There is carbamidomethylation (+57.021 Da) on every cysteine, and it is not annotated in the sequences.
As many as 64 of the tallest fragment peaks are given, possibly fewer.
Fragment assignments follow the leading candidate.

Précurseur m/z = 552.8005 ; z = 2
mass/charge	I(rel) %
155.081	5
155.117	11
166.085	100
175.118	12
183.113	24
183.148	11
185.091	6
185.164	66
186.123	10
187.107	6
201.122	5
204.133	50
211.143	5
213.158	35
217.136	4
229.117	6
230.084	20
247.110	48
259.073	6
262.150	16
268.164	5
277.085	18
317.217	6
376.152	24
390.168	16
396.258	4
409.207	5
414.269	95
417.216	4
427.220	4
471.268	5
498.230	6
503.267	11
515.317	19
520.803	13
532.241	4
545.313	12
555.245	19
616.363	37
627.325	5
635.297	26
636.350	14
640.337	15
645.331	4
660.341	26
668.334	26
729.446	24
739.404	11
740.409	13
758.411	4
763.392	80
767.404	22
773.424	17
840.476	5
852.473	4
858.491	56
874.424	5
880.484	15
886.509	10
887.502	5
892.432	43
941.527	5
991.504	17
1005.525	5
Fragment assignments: none
Proposed peptide: no peptide assigned

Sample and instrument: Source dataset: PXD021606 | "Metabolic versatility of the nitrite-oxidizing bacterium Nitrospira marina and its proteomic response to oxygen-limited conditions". Origin (species): Nitrospira marina Nb-295. Recorded for this sample: strain: Nb-295; material: cells. Proteolysis: trypsin. Data acquired on Q Exactive.